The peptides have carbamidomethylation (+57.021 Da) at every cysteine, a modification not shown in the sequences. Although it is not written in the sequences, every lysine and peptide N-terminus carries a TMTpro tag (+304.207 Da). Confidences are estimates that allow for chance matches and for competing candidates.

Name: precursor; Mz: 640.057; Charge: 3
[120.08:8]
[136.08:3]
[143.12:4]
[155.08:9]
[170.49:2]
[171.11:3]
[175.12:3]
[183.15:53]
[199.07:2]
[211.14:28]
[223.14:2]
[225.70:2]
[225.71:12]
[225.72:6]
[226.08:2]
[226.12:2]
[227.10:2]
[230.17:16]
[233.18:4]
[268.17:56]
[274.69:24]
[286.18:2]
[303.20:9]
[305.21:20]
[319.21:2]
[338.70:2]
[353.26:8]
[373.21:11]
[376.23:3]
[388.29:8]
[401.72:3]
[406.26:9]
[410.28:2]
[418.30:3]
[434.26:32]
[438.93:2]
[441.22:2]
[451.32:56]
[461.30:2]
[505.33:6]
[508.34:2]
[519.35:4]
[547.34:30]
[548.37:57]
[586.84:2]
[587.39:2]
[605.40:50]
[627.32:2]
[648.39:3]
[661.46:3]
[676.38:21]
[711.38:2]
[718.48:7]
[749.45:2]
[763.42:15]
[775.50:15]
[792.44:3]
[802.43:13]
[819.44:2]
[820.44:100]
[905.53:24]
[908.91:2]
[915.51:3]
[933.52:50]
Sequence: EIESGLPLGLGPK (99%)
Mods: only the fixed ones; Cleavages seen: 11 of 12; Protein: FERM and PDZ domain-containing protein 4 (Frmpd3, A0A8I5ZZJ0); Location: 1429-1441; Neutral mass: 1917.149 Da; Residues the ladder does not order: P7-L8
Annotated peaks: {"143.12": "int. GL-CO", "155.08": "int. GP", "171.11": "int. GL", "183.15": "int. LP-CO", "211.14": "int. LP", "268.17": "int. GLP", "274.69": "y2²⁺", "303.20": "y3²⁺", "305.21": "tag ion", "406.26": "a1", "434.26": "b1", "451.32": "y1", "519.35": "a2", "547.34": "b2", "548.37": "y2", "587.39": "y3-H2O", "605.40": "y3", "648.39": "a3", "676.38": "b3", "718.48": "y4", "763.42": "b4", "775.50": "y5", "792.44": "a5", "802.43": "b5-H2O", "820.44": "b5", "905.53": "a6", "915.51": "b6-H2O", "933.52": "b6"}

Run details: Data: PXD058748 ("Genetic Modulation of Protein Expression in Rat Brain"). Sample from Rattus norvegicus. The sample: material: whole brain. Peptides were produced with trypsin as the protease. Fragmentation was carried out by HCD, with Orbitrap Fusion as the instrument.